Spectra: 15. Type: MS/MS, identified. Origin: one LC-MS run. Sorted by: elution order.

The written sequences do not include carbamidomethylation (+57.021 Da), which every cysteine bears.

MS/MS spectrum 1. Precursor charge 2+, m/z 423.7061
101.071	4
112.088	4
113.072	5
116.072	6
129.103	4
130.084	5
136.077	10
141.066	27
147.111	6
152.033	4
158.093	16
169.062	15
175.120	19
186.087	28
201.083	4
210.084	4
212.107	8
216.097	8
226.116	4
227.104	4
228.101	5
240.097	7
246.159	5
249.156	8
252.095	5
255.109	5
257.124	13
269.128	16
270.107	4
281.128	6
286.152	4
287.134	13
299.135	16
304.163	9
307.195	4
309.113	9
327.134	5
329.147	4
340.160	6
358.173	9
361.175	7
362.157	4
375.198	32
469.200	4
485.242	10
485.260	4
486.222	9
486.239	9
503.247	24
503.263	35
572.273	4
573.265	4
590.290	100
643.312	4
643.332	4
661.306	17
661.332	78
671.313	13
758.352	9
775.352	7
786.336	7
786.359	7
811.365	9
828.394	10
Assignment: ANASQAER
Match probability: 99%
Other contenders: nothing close
Modifications: none; Backbone bonds with an ion: 7 of 7; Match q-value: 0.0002; Residues whose order the peaks leave open: none
Ions assigned: Imm-Q (101.071) | Imm-R-NH3 (112.088) | a2 (158.093) | b2-NH3 (169.062) | y1 (175.120) | b2 (186.087) | SQ internal (216.097) | b3-NH3 (240.097) | b3 (257.124) | y2-H2O (286.152) | y2-NH3 (287.134) | y2 (304.163) | b4-NH3 (327.134) | QAE internal (329.147) | y3-NH3 (358.173) | y3 (375.198) | y4-H2O (485.242) | y4-NH3 (486.239) | y4 (503.263) | y5-H2O (572.273) | y5-NH3 (573.265) | y5 (590.290) | y6-H2O (643.312) | y6 (661.332) | y7-NH3 (758.352) | y7 (775.352)

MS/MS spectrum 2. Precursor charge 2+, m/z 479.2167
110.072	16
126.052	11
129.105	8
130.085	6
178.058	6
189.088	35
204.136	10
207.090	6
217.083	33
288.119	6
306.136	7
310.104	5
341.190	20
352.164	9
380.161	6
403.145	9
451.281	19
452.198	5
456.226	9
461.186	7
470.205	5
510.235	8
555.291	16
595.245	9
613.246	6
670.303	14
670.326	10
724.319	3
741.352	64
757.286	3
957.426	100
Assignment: SEADVDHGK
Match probability: 99%
Other contenders: nothing close
Modifications: none; Backbone bonds with an ion: 6 of 8; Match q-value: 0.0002; Residues whose order the peaks leave open: S1-E2, G8-K9
Ions assigned: Imm-H (110.072) | y1-H2O (129.105) | y1-NH3 (130.085) | a2 (189.088) | y2 (204.136) | b2 (217.083) | b3 (288.119) | y3 (341.190) | VDH internal (352.164) | b4 (403.145) | y4 (456.226) | precursor-H2O++ (470.205) | y5 (555.291) | y6 (670.326) | y7-NH3 (724.319) | y7 (741.352) | precursor (957.426)

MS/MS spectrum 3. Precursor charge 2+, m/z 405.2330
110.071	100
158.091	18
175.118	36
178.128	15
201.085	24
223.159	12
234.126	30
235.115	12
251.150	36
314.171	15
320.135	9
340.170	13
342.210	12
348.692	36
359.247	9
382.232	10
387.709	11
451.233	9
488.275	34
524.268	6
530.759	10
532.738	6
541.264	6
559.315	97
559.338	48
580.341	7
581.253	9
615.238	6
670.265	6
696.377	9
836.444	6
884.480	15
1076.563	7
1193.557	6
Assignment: LHAELAR
Match probability: 99%
Other contenders: nothing close
Modifications: none; Backbone bonds with an ion: 5 of 6; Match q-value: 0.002; Residues whose order the peaks leave open: L5-A6
Ions assigned: Imm-H (110.071) | y1-NH3 (158.091) | y1 (175.118) | AE internal (201.085) | a2 (223.159) | b2 (251.150) | AEL internal (314.171) | y3-NH3 (342.210) | y6++ (348.692) | b4 (451.233) | y4 (488.275) | y5 (559.315) | y6 (696.377)

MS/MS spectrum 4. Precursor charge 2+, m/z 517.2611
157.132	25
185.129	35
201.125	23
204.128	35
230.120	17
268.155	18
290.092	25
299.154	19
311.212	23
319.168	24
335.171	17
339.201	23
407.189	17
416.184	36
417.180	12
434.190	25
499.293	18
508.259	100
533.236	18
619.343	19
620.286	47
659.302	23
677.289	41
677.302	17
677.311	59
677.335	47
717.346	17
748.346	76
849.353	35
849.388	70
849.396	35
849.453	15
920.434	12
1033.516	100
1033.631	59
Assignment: LATAGSVDDGK
Match probability: 99%
Other contenders: nothing close
Modifications: none; Backbone bonds with an ion: 7 of 10; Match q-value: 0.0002; Residues whose order the peaks leave open: S6-V7, D9-K11
Ions assigned: a2 (157.132) | b2 (185.129) | y3 (319.168) | b4-H2O (339.201) | y4-H2O (416.184) | y4-H2O iso1 (417.180) | y4 (434.190) | precursor-H2O++ (508.259) | y6 (620.286) | y7-H2O (659.302) | y7 (677.311) | y8 (748.346) | y9 (849.396) | y10 (920.434) | precursor (1033.516)

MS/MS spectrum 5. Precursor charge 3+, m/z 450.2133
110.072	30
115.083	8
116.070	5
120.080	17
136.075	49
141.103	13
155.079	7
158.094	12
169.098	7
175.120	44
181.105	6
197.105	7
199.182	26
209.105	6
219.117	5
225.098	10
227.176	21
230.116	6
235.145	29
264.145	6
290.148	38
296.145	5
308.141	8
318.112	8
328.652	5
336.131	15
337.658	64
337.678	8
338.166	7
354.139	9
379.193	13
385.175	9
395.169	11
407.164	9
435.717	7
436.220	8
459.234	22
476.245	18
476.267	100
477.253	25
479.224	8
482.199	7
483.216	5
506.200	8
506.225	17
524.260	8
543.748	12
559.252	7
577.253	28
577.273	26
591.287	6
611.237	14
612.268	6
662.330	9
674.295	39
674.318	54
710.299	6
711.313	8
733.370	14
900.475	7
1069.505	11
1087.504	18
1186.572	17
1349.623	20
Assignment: YVESHAADPGFR
Match probability: 99%
Other contenders: nothing close
Modifications: none; Backbone bonds with an ion: 7 of 11; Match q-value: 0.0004; Residues whose order the peaks leave open: Y1-V2, E3-S4, P9-F11
Ions assigned: Imm-H (110.072) | Imm-F (120.080) | Imm-Y (136.075) | y1-NH3 (158.094) | y1 (175.120) | a2 (235.145) | y5++ (296.145) | ESH-H2O internal (336.131) | ESH internal (354.139) | HAAD internal (395.169) | y8++ (435.717) | y4-NH3 (459.234) | y4 (476.267) | b4 (479.224) | y10++ (543.748) | y5 (591.287) | y6 (662.330) | y7 (733.370)

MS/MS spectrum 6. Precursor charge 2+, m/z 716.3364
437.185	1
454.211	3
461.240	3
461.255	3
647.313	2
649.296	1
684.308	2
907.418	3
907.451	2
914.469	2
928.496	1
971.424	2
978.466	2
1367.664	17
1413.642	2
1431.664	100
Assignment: [Gln->pyro-Glu]-QRADAM[Oxidation]LADAQSR
Match probability: 90%
Other contenders: nothing close
Modifications: cyclisation to pyroglutamate on the N-terminus and oxidation on M6; Backbone bonds with an ion: 4 of 12; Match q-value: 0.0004; Residues whose order the peaks leave open: Q1-D4, M6-L7, A8-D9, A10-R13
Ions assigned: b4-NH3 (437.185) | b4 (454.211) | y4 (461.240) | y6 (647.313) | y8 (907.418) | y9-CH4SO (914.469) | b9 (971.424) | y9 (978.466) | precursor (1431.664)

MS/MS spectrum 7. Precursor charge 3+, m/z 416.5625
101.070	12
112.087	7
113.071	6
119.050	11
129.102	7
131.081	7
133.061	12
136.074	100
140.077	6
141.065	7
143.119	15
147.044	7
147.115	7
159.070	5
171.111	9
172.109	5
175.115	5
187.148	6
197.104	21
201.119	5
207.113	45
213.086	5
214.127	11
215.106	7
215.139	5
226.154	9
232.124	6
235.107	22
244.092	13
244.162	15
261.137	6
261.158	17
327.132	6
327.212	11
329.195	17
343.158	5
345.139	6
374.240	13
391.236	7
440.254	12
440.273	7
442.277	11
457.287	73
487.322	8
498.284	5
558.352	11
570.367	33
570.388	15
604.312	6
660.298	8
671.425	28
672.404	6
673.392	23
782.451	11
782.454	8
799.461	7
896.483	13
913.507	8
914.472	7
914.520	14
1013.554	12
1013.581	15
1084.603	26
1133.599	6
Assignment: YAVDQTIGRPK
Match probability: 99%
Other contenders: nothing close
Modifications: none; Backbone bonds with an ion: 9 of 10; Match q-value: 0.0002; Residues whose order the peaks leave open: G8-R9
Ions assigned: Imm-Q (101.070) | Imm-R-NH3 (112.087) | y1-H2O (129.102) | Imm-Y (136.074) | AV-CO internal (143.119) | y1 (147.115) | AV internal (171.111) | a2 (207.113) | GR internal (214.127) | VD internal (215.106) | TI internal (215.139) | y2-H2O (226.154) | b2 (235.107) | DQ internal (244.092) | y2 (244.162) | y6-H2O++ (327.212) | VDQ internal (343.158) | y7-H2O++ (391.236) | y4-NH3 (440.254) | y4 (457.287) | y9-H2O++ (498.284) | y5 (570.367) | b6-H2O (660.298) | y6 (671.425) | y7-NH3 (782.451) | y7 (799.461) | y8-H2O (896.483) | y8 (914.520) | y9 (1013.581) | y10 (1084.603)
Probable second peptide in the scan: GTDALIGGK (2+), giving y3 (261.158) | b4 (345.139) | y4 (374.240) | y5 (487.322) | y6 (558.352) | y7 (673.392)

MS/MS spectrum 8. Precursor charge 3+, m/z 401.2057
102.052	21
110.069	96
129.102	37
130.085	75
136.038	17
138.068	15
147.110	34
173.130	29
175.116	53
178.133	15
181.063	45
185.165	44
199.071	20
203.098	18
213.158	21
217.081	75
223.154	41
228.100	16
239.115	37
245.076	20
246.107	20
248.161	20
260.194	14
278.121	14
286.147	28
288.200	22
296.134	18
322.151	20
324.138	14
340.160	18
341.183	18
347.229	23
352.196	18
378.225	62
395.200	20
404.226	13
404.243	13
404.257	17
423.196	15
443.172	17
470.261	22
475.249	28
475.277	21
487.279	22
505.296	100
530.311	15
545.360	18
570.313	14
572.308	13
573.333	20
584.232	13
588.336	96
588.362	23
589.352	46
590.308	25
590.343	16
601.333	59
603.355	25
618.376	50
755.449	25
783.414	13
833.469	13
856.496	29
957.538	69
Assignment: DETTHITGSLK
Match probability: 99%
Other contenders: nothing close
Modifications: none; Backbone bonds with an ion: 9 of 10; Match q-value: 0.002; Residues whose order the peaks leave open: D1-E2
Ions assigned: Imm-H (110.069) | y1-H2O (129.102) | y1-NH3 (130.085) | y1 (147.110) | a2 (217.081) | TGS-H2O internal (228.100) | TH internal (239.115) | b2 (245.076) | TGS internal (246.107) | y2 (260.194) | b6-H2O++ (340.160) | y3 (347.229) | THI internal (352.196) | y7++ (378.225) | precursor-H2O+++ (395.200) | y4 (404.257) | y9-H2O++ (470.261) | y5-H2O (487.279) | y5 (505.296) | b5 (584.232) | y6-NH3 (601.333) | y6 (618.376) | y7 (755.449) | y8 (856.496) | y9 (957.538)

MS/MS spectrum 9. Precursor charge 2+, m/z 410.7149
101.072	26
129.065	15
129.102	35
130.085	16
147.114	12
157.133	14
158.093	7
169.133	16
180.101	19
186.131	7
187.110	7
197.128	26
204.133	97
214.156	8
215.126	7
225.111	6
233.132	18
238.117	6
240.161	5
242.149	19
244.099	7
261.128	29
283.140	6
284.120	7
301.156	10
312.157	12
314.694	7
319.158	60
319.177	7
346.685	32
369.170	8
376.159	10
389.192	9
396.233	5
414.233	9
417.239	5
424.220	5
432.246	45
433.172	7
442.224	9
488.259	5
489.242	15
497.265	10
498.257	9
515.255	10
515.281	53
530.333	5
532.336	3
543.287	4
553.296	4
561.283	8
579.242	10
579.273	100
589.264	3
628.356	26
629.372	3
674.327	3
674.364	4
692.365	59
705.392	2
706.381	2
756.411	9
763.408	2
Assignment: GAIM[Oxidation]LDGK
Match probability: 99%
Other contenders: nothing close
Modifications: oxidation on M4; Backbone bonds with an ion: 7 of 7; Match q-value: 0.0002; Residues whose order the peaks leave open: none
Ions assigned: a2 (101.072) | b2 (129.065) | y1-H2O (129.102) | y1-NH3 (130.085) | y1 (147.114) | y2-NH3 (187.110) | y2 (204.133) | a3 (214.156) | IM[Oxidation]-CO internal (233.132) | b3 (242.149) | IM[Oxidation] internal (261.128) | y3-H2O (301.156) | y3 (319.158) | y6++ (346.685) | M[Oxidation]LD internal (376.159) | b4 (389.192) | y4-H2O (414.233) | y4 (432.246) | M[Oxidation]LDG internal (433.172) | IM[Oxidation]LD internal (489.242) | y5-CH4SO (515.281) | b6-CH4SO (553.296) | y5-H2O (561.283) | y5 (579.273) | b7 (674.327) | y6-H2O (674.364) | y6 (692.365) | y7 (763.408)

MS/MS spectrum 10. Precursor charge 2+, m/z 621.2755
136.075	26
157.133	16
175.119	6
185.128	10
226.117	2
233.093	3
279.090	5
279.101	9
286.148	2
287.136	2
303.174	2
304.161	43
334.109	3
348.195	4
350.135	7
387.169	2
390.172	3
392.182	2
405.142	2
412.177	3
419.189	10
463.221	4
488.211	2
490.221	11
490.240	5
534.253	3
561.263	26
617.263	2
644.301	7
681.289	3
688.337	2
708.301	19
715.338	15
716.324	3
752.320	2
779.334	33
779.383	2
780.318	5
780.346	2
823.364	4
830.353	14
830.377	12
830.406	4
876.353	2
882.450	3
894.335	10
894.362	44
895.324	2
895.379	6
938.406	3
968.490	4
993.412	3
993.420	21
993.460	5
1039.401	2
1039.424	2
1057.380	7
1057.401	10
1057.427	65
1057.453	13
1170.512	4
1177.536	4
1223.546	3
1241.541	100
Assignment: ALYDAM[Oxidation]AADER
Match probability: 99%
Other contenders: nothing close
Modifications: oxidation on M6; Backbone bonds with an ion: 10 of 10; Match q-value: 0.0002; Residues whose order the peaks leave open: none
Ions assigned: Imm-Y (136.075) | a2 (157.133) | y1 (175.119) | b2 (185.128) | YD internal (279.101) | y2-H2O (286.148) | y2-NH3 (287.136) | y2 (304.161) | DAM[Oxidation] internal (334.109) | b3 (348.195) | YDA internal (350.135) | y7++ (390.172) | LYD internal (392.182) | DAM[Oxidation]A internal (405.142) | y3 (419.189) | b4 (463.221) | y4 (490.221) | b5 (534.253) | y5 (561.263) | y6-CH4SO (644.301) | b6 (681.289) | b7-CH4SO (688.337) | y6 (708.301) | y7-CH4SO (715.338) | b7 (752.320) | y7 (779.334) | y7 iso1 (780.346) | b8 (823.364) | y8-CH4SO (830.353) | y8-H2O (876.353) | y8 (894.362) | y8 iso1 (895.379) | b9 (938.406) | y9-CH4SO (993.420) | y9-H2O (1039.424) | y9 (1057.427) | y10 (1170.512) | precursor (1241.541)

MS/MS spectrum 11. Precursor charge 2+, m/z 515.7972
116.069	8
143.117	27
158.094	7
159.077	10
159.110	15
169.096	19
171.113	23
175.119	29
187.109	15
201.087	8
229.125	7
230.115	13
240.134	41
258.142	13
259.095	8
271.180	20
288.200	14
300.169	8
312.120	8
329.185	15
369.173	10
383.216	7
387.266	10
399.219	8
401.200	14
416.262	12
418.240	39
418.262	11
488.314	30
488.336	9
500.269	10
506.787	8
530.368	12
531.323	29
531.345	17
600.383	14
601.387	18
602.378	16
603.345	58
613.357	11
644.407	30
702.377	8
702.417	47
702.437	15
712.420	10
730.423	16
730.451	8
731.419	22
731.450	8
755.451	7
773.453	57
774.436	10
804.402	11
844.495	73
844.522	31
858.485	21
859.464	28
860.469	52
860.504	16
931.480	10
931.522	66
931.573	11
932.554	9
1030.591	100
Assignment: VSAAVDTVLR
Match probability: 99%
Other contenders: nothing close
Modifications: none; Backbone bonds with an ion: 9 of 9; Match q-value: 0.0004; Residues whose order the peaks leave open: none
Ions assigned: AV-CO internal (143.117) | y1-NH3 (158.094) | SA internal (159.077) | a2 (159.110) | b2-H2O (169.096) | AV internal (171.113) | y1 (175.119) | b2 (187.109) | SAA internal (230.115) | b3-H2O (240.134) | b3 (258.142) | y2-NH3 (271.180) | y2 (288.200) | b4 (329.185) | y3 (387.266) | y4 (488.314) | precursor-H2O++ (506.787) | y5 (603.345) | y6 (702.417) | y7-H2O (755.451) | y7 (773.453) | y8 (844.495) | y9 (931.522) | precursor (1030.591)
Probable second peptide in the scan: VSAELITAAR (2+), giving y4 (418.240) | b5 (500.269) | y5 (531.323) | b6 (613.357) | y6 (644.407)

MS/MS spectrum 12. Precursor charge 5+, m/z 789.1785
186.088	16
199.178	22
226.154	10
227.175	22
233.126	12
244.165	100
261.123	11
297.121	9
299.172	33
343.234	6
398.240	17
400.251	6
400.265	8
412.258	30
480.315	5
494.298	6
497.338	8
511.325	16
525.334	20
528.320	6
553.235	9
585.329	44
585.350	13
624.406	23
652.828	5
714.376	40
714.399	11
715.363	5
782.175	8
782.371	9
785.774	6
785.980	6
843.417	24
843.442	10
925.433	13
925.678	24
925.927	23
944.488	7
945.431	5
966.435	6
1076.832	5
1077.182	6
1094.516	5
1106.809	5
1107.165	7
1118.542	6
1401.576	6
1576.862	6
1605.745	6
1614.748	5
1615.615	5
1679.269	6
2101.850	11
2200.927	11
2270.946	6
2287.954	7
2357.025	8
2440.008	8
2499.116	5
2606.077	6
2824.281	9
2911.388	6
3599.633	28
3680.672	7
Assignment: IIGQIVPYYEPM[Oxidation]YHHEDHPEIFVSSTEEGQGVPK
Match probability: 90%
Other contenders: nothing close
Modifications: oxidation on M12; Backbone bonds with an ion: 14 of 33; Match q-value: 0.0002; Residues whose order the peaks leave open: G3-Q4, P7-V23, P33-K34
Ions assigned: GQ internal (186.088) | a2 (199.178) | y2-H2O (226.154) | b2 (227.175) | PY-CO internal (233.126) | y2 (244.165) | PY internal (261.123) | IGQ internal (299.172) | y3 (343.234) | GQIV internal (398.240) | y4 (400.251) | b4 (412.258) | a5 (497.338) | b5 (525.334) | y5 (528.320) | PYYE internal (553.235) | y6 (585.329) | b6 (624.406) | y7 (714.376) | precursor-NH3^5 (785.774) | precursor-NH3^5 iso1 (785.980) | y8 (843.417) | y9 (944.488) | b27+++ (1076.832) | b27+++ iso1 (1077.182) | y28+++ (1106.809) | y11 (1118.542) | b27-H2O++ (1605.745) | b27++ (1614.748) | b28++ (1679.269) | b23 (2824.281) | b24 (2911.388) | b31 (3599.633) | b32-H2O (3680.672)

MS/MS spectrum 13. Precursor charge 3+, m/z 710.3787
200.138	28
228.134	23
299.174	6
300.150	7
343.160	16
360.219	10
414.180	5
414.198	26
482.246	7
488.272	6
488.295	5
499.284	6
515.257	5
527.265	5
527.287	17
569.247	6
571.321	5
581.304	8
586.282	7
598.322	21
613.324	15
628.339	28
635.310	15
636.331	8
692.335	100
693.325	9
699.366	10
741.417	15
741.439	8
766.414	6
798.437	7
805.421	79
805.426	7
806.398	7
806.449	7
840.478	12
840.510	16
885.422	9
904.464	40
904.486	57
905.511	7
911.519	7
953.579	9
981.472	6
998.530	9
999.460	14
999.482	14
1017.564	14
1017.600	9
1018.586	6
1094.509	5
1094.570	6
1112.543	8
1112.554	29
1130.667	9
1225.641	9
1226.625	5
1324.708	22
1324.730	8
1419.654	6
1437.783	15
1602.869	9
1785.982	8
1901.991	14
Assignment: NIDALATDGQLIVIGM[Oxidation]QGGVK
Match probability: 99%
Other contenders: nothing close
Modifications: oxidation on M16; Backbone bonds with an ion: 14 of 20; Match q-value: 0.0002; Residues whose order the peaks leave open: N1-I2, D8-Q10, G18-K21
Ions assigned: a2 (200.138) | b2 (228.134) | GQL internal (299.174) | IDA internal (300.150) | b3 (343.160) | y4 (360.219) | b4 (414.198) | y5 (488.272) | a5 (499.284) | b5 (527.287) | y6-CH4SO (571.321) | b6-NH3 (581.304) | b6 (598.322) | y7-CH4SO (628.339) | y6 (635.310) | y7 (692.335) | b7 (699.366) | y8-CH4SO (741.417) | y15++ (766.414) | y8 (805.426) | y9 (904.486) | y10-CH4SO (953.579) | b10-H2O (981.472) | b10 (999.482) | y10 (1017.564) | b11-H2O (1094.570) | b11 (1112.554) | y11 (1130.667) | b12 (1225.641) | b12 iso1 (1226.625) | b13 (1324.708) | b14 (1437.783) | y16 (1602.869) | y19 (1901.991)

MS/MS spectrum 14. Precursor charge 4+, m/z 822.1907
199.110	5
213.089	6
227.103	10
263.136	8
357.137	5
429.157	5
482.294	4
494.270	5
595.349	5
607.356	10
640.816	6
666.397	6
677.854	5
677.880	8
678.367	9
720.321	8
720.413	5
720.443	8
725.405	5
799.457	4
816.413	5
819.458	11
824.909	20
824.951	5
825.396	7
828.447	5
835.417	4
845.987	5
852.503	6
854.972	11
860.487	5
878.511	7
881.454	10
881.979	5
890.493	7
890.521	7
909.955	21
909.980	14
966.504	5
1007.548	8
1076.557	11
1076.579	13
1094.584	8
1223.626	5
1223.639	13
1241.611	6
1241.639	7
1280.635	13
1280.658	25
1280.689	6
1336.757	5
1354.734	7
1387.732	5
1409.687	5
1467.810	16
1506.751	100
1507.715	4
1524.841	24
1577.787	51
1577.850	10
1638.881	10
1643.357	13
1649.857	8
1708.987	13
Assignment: AVVSHIIGTESFLLGIAAPEPDTDVSALAHVR
Match probability: 99%
Other contenders: nothing close
Modifications: none; Backbone bonds with an ion: 19 of 31; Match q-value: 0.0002; Residues whose order the peaks leave open: A1-H5, G8-T9, P21-D24, V25-S26, A29-R32
Ions assigned: PE-CO internal (199.110) | PD internal (213.089) | PE internal (227.103) | PDTD internal (429.157) | y4 (482.294) | b5 (494.270) | y5 (595.349) | b6 (607.356) | y12++ (640.816) | y6 (666.397) | b13++ (677.880) | b7 (720.443) | b14-H2O++ (725.405) | y16-NH3++ (816.413) | b16++ (819.458) | y16++ (824.909) | b17-H2O++ (845.987) | y8 (852.503) | b17++ (854.972) | b9-H2O (860.487) | b9 (878.511) | y17++ (881.454) | b18++ (890.493) | y18++ (909.980) | y19++ (966.504) | b10 (1007.548) | b11-H2O (1076.579) | b11 (1094.584) | b12-H2O (1223.639) | b12 (1241.639) | y12 (1280.658) | b13-H2O (1336.757) | b13 (1354.734) | y27-H2O++ (1387.732) | y13 (1409.687) | b14 (1467.810) | y14 (1506.751) | b15 (1524.841) | y15 (1577.787) | precursor++ (1643.357) | b17 (1708.987)

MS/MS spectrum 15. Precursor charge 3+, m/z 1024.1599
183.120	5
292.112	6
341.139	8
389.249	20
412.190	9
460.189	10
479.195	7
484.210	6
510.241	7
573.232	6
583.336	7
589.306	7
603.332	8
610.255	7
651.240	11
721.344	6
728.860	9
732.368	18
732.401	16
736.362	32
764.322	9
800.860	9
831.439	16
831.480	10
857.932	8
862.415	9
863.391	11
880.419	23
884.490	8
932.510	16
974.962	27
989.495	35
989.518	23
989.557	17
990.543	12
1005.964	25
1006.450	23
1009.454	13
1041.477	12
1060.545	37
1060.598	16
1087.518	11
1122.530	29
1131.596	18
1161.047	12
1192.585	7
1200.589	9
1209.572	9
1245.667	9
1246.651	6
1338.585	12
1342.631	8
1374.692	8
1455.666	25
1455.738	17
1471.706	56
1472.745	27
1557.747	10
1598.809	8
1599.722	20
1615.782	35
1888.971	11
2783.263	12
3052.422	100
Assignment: QYGFGDLVELSM[Oxidation]VGSPENAAGTVEDVTLR
Match probability: 99%
Other contenders: nothing close
Modifications: oxidation on M12; Backbone bonds with an ion: 18 of 28; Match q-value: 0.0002; Residues whose order the peaks leave open: Q1-V8, G14-S15, D25-V26, L28-R29
Ions assigned: PEN internal (341.139) | y3 (389.249) | b4-NH3 (479.195) | y5 (603.332) | b6-NH3 (651.240) | y6 (732.401) | y14++ (736.362) | b7-NH3 (764.322) | y7 (831.439) | y17++ (857.932) | b8-H2O (862.415) | b8-NH3 (863.391) | b8 (880.419) | y8 (932.510) | y19++ (974.962) | y9 (989.518) | b9 (1009.454) | y10 (1060.545) | y21-NH3++ (1087.518) | b10 (1122.530) | y11 (1131.596) | b11 (1209.572) | y12 (1245.667) | y12 iso1 (1246.651) | b12-H2O (1338.585) | y13 (1374.692) | b13 (1455.666) | y14 (1471.706) | b15 (1599.722) | y16 (1615.782) | b27 (2783.263)

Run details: Conditions of this sample: organism: Mycobacterium bovis BCG; medium: Sauton medium; extract: SDS-PAGE gel band, in-gel trypsin digest. The sample was digested using trypsin. Mass spectrometer used: TripleTOF 5600.